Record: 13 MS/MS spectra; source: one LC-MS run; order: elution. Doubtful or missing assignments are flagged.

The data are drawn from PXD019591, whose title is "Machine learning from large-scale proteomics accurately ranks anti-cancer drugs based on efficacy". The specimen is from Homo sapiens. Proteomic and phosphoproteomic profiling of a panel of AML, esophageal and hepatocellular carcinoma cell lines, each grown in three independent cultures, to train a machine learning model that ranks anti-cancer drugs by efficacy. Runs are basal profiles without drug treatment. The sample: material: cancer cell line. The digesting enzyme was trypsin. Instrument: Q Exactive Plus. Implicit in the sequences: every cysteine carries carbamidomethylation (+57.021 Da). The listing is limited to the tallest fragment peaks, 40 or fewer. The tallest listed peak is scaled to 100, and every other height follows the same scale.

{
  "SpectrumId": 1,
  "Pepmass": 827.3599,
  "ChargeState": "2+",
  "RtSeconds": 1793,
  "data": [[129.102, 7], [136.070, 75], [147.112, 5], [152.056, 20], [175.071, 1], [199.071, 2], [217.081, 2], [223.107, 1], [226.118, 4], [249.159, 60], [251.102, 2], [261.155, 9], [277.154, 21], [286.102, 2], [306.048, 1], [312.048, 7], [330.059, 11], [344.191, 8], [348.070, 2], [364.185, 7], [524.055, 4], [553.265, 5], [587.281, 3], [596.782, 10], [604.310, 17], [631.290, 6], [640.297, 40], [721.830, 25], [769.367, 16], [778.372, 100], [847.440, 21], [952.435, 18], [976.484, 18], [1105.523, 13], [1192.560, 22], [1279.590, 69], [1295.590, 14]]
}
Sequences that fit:
- LYSSEESRPYT(+79.97)NK 98%
Backbone bonds with an ion: 5 of 12
Source protein: Cyclin-dependent kinase 13 (CDK13, Q14004)
Protein positions: 861-873
Peak annotations:
y1-H2O	129.102
y1	147.112
SS internal	175.071
SE-H2O internal	199.071
SE internal	217.081
YS-CO internal	223.107
a2	249.159
YS internal	251.102
y2	261.155
b2	277.154
y3-H3PO4	344.191
b3	364.185
y9-H3PO4++	553.265
y10-H3PO4++	596.782
y5-H3PO4	604.310
y11-H3PO4++	640.297
y12-H3PO4++	721.830
prec-H3PO4++	778.372
y7-H3PO4	847.440
b8	952.435
y8-H3PO4	976.484
y9-H3PO4	1105.523
y10-H3PO4	1192.560
y11-H3PO4	1279.590
b11-H3PO4	1295.590

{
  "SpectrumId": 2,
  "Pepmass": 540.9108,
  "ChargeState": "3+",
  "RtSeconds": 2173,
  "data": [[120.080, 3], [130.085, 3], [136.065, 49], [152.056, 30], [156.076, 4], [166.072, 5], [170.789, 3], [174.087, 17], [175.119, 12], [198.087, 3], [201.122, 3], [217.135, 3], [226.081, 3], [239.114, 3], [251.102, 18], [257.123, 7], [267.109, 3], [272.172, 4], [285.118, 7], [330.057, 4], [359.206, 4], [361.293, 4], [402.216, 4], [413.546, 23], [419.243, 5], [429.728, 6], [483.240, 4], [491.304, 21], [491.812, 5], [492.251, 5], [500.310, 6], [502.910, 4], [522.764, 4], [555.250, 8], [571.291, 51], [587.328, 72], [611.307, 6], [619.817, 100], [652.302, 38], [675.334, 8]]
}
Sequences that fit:
- S(+79.97)SQPPADRDPAPFR 50%
- SS(+79.97)QPPADRDPAPFR 45%
The peaks do not settle the modification site.
Source protein: Cleavage and polyadenylation specificity factor subunit 1 (CPSF1, Q10570)
Protein positions: 765-778
Peak annotations under the best match:
imm(F)	120.080
y1	175.119
b3-H3PO4	285.118
y3-NH3	402.216
y11+++	413.546
y3	419.243
y7++	429.728
y9++	522.764
PADRD internal	555.250
y10++	571.291
y5	587.328
y11-NH3++	611.307
y11++	619.817
PPADRD internal	652.302
y12-NH3++	675.334

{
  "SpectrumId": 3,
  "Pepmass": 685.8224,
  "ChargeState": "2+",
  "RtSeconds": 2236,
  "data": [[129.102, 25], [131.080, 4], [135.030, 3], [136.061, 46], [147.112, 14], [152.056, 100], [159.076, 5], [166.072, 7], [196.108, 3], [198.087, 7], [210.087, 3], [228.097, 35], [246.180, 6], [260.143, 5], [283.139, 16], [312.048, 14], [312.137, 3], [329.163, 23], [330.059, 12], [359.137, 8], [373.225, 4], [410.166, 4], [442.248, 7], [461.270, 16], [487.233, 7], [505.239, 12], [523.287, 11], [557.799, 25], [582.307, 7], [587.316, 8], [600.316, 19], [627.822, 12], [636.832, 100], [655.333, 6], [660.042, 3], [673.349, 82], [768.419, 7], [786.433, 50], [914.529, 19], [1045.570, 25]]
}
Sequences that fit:
- SAS(+79.97)MKLPDNTVK 99%
Backbone bonds with an ion: 8 of 11
Source protein: Ladinin-1 (LAD1, O00515)
Protein positions: 392-403
Peak annotations:
y1-H2O	129.102
a2	131.080
y1	147.112
b2	159.076
b3-H3PO4	228.097
y2	246.180
MK internal	260.143
b4-H3PO4	359.137
MKL internal	373.225
y4	461.270
b5-H3PO4	487.233
y9++	523.287
y10-H3PO4++	557.799
b6-H3PO4	600.316
prec-H3PO4++	636.832
y6-H2O	655.333
y6	673.349
y7-H2O	768.419
y7	786.433
y8	914.529
y9	1045.570

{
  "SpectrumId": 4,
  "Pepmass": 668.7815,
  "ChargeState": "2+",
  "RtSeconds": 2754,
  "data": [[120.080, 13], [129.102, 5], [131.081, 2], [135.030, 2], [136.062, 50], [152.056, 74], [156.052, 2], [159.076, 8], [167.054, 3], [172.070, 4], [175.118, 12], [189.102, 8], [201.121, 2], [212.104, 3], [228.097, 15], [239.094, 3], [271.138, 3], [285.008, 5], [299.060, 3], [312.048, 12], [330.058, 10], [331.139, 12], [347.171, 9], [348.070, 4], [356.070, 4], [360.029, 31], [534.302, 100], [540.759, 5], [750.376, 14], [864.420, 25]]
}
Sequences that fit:
- SAS(+79.97)FNTDPYVR 99%
Backbone bonds with an ion: 5 of 10
Source protein: Protein argonaute-2 (AGO2, Q9UKV8)
Protein positions: 385-395
Peak annotations:
imm(F)	120.080
a2	131.081
b2	159.076
y1	175.118
b3-H3PO4	228.097
y4	534.302
y9-H3PO4++	540.759
y6	750.376
y7	864.420

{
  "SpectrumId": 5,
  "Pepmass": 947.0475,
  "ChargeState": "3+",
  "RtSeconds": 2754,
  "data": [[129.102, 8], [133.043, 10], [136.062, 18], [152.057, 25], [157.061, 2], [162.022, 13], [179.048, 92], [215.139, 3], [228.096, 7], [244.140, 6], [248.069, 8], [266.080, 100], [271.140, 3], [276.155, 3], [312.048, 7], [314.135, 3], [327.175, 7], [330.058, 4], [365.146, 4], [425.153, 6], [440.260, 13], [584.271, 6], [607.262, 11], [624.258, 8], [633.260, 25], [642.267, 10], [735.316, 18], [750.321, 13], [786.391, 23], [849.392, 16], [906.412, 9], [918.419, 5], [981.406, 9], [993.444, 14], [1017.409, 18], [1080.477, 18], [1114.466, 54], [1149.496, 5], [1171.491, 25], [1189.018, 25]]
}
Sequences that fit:
- SRT(+79.97)LS(+79.97)QSSESGTLSSGPPGHTMEVSC 55%
- S(+79.97)RTLS(+79.97)QSSESGTLSSGPPGHTMEVSC 20%
The peaks do not settle the modification site.
Peak annotations under the best match:
imm(C(cam))	133.043
y1	179.048
TL internal	215.139
b2	244.140
y2-H2O	248.069
y2	266.080
b3-H3PO4	327.175
y3	365.146
b3	425.153
b4-H3PO4	440.260
b5-H3PO4	607.262
b12-H3PO4++	642.267
b6-H3PO4	735.316
y9	1017.409
y10	1114.466
y11	1171.491

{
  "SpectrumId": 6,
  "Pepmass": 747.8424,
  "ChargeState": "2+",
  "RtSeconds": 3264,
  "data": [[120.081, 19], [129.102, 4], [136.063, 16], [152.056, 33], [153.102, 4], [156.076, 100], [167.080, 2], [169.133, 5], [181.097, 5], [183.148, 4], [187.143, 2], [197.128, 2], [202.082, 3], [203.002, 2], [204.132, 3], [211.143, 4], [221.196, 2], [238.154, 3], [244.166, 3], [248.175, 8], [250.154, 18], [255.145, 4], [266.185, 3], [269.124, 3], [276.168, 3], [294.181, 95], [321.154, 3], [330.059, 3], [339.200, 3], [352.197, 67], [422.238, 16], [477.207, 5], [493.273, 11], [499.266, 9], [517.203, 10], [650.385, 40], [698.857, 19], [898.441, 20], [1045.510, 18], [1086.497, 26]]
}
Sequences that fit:
- T(+79.97)PIQAGGYGAFPVH 99%
Backbone bonds with an ion: 4 of 13
Source protein: Serine/threonine-protein kinase B-raf (BRAF, P15056)
Protein positions: 753-766
Peak annotations:
imm(F)	120.081
y1	156.076
PV-CO internal	169.133
b2-H3PO4	181.097
PI-CO internal	183.148
PV internal	197.128
PI internal	211.143
y2	255.145
b3-H3PO4	294.181
PIQ internal	339.200
y3	352.197
b4-H3PO4	422.238
b5-H3PO4	493.273
y4	499.266
prec-H3PO4++	698.857
b10-H3PO4	898.441
b11-H3PO4	1045.510
y11-NH3	1086.497

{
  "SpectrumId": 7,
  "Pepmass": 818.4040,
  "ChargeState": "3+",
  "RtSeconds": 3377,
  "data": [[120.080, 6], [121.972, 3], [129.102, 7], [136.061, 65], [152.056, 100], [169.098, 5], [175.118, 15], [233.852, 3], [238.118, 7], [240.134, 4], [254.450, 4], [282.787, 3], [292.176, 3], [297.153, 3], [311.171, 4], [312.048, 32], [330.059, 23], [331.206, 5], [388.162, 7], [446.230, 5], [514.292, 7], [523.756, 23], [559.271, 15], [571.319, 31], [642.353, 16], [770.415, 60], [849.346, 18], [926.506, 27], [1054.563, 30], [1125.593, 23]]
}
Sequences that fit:
- HSYPPALGS(+79.97)PGALAGAGVGAAGPLER 90%
Backbone bonds with an ion: 9 of 25
Source protein: LIM domain-containing protein ajuba (AJUBA, Q96IF1)
Protein positions: 229-254
Peak annotations:
PA internal	169.098
y1	175.118
AAGP internal	297.153
b3	388.162
y4	514.292
b11-H3PO4++	523.756
b12-H3PO4++	559.271
y5	571.319
y6	642.353
y8	770.415
y10	926.506
y12	1054.563
y13	1125.593

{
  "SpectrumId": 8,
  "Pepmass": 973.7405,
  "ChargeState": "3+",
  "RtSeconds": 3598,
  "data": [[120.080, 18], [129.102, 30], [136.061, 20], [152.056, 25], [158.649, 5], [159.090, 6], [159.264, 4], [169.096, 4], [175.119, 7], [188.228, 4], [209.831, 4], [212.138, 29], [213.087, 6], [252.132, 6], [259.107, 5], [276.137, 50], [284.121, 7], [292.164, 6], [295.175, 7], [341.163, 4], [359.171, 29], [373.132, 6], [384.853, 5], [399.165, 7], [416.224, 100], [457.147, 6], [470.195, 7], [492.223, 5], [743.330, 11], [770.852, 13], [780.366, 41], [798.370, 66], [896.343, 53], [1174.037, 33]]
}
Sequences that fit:
- M(+15.99)KT(+79.97)PADTGFAFPDWAYKPESS(+79.97)PGSR 60%
- M(+15.99)KTPADTGFAFPDWAY(+79.97)KPESS(+79.97)PGSR 10%
- M(+15.99)KT(+79.97)PADTGFAFPDWAYKPES(+79.97)SPGSR 10%
- M(+15.99)KTPADT(+79.97)GFAFPDWAYKPESS(+79.97)PGSR 5%
The peaks do not settle the modification site.
Source protein: ETS domain-containing transcription factor ERF (ERF, P50548)
Protein positions: 1-25
Peak annotations under the best match:
imm(F)	120.080
imm(W)	159.090
PA internal	169.096
y1	175.119
b2-CH4SO	212.138
PD internal	213.087
b2-NH3	259.107
b2	276.137
PAD internal	284.121
YK internal	292.164
b3-H3PO4	359.171
PDW internal	399.165
y4	416.224
b3	457.147
b7-H3PO4	743.330
y8-H3PO4	798.370
y8	896.343

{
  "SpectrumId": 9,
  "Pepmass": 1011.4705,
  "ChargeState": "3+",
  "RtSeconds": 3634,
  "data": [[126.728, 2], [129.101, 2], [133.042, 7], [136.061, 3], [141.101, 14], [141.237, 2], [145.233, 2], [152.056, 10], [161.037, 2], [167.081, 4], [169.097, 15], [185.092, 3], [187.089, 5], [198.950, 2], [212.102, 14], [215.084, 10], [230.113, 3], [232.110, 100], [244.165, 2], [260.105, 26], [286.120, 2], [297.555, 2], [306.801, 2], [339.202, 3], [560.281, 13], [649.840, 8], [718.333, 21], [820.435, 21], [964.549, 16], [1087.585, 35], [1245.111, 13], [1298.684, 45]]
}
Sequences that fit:
- CVPAPGAGASGGTS(+79.97)PSATQPNPAVFIFEHK 35%
- CVPAPGAGASGGTSPS(+79.97)ATQPNPAVFIFEHK 10%
- CVPAPGAGAS(+79.97)GGTSPSATQPNPAVFIFEHK 5%
- CVPAPGAGASGGT(+79.97)SPSATQPNPAVFIFEHK 5%
The peaks do not settle the modification site.
Peak annotations under the best match:
y1-H2O	129.101
a1	133.042
PA-CO internal	141.101
PS-H2O internal	167.081
PA internal	169.097
PS internal	185.092
PN internal	212.102
TQ internal	230.113
a2	232.110
b2	260.105
y4	560.281
y11++	649.840
y6	820.435
y9	1087.585
y11	1298.684

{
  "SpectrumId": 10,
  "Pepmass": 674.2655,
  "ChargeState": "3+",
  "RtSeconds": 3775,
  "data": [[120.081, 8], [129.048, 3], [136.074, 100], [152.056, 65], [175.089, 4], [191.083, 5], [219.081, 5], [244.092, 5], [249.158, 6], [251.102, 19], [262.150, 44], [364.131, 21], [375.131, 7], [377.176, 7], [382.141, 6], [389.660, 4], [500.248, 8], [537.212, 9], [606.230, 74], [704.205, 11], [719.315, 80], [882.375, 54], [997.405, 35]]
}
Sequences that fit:
- MSYLTAMGADYLS(+79.97)CDSR 99%
Backbone bonds with an ion: 6 of 16
Source protein: Tight junction protein 2 (TJP2, Q9UDY2)
Protein positions: 901-917
Peak annotations:
imm(Y)	136.074
a2	191.083
b2	219.081
GAD internal	244.092
SY internal	251.102
y2	262.150
b3-H2O	364.131
MGAD internal	375.131
y3	377.176
b3	382.141
y4	537.212
y5-H3PO4	606.230
y5	704.205
y6-H3PO4	719.315
y7-H3PO4	882.375
y8-H3PO4	997.405

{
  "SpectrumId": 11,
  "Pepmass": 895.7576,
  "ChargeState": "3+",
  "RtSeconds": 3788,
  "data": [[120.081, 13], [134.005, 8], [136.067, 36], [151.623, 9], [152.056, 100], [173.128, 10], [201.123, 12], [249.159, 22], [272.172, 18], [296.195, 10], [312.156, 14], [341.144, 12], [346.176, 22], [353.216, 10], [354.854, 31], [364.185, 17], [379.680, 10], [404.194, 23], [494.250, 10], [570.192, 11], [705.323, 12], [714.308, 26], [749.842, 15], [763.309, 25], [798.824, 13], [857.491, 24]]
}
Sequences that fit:
- LYSLLGIDLTAPSNNSSPRDS(+79.97)PCK 25%
- LYSLLGIDLTAPSNNSS(+79.97)PRDSPCK 20%
- LYSLLGIDLTAPS(+79.97)NNSSPRDSPCK 5%
- LYSLLGIDLTAPSNNS(+79.97)SPRDSPCK 5%
The peaks do not settle the modification site.
Peak annotations under the best match:
a2	249.159
b3-H2O	346.176
b3	364.185
y3	404.194
y13-H3PO4++	714.308
y14-H3PO4++	749.842
y13++	763.309
y14++	798.824
b8-H2O	857.491

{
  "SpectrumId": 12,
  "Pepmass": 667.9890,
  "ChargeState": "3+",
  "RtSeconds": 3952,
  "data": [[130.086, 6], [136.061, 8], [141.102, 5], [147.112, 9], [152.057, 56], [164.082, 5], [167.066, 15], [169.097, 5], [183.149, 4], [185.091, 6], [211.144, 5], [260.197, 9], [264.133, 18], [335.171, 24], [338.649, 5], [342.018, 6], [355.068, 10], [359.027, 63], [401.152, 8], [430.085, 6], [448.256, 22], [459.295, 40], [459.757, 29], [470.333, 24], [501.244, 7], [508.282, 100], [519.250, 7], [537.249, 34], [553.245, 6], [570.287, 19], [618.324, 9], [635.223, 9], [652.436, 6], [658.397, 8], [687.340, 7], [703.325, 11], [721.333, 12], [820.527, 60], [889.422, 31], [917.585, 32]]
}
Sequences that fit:
- MAS(+79.97)PPAPSPAPPAIS(+79.97)PIIK 85%
- MASPPAPS(+79.97)PAPPAIS(+79.97)PIIK 5%
The peaks do not settle the modification site.
Backbone bonds with an ion: 6 of 18
Source protein: Cdc42 effector protein 1 (CDC42EP1, Q00587)
Protein positions: 99-117
Peak annotations under the best match:
y1-NH3	130.086
PA-CO internal	141.102
y1	147.112
PA internal	169.097
PI-CO internal	183.149
PS internal	185.091
PI internal	211.144
y2	260.197
y9-H3PO4++	459.295
y8++	459.757
y4	470.333
y9++	508.282
b6-H3PO4	537.249
b6	635.223
y6-H3PO4	652.436
b8-H3PO4	721.333
y8-H3PO4	820.527
b10-H3PO4	889.422
y9-H3PO4	917.585

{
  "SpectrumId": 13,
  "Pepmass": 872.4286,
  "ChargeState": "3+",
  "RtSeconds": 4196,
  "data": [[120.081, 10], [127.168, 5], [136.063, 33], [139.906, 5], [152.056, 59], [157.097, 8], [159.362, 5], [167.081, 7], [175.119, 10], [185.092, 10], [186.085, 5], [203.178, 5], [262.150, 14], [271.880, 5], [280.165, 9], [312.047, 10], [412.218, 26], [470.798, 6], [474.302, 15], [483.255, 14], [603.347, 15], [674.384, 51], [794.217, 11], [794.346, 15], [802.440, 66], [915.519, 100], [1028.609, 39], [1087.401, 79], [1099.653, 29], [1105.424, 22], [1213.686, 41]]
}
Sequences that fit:
- RSS(+79.97)YEDSSLPSINALLQAEVLSR 25%
- RS(+79.97)SYEDSSLPSINALLQAEVLSR 25%
- RSSYEDS(+79.97)SLPSINALLQAEVLSR 25%
- RSSYEDSS(+79.97)LPSINALLQAEVLSR 10%
The peaks do not settle the modification site.
Source protein: Hepatocyte nuclear factor 4-alpha (HNF4A, P41235)
Protein positions: 141-163
Peak annotations under the best match:
PS-CO internal	157.097
PS-H2O internal	167.081
y1	175.119
PS internal	185.092
NA internal	186.085
y2	262.150
PSIN internal	412.218
y4	474.302
PSINA internal	483.255
y5	603.347
y6	674.384
b14++	794.346
y7	802.440
y8	915.519
y9	1028.609
b9-H2O	1087.401
y10	1099.653
b9	1105.424
y11	1213.686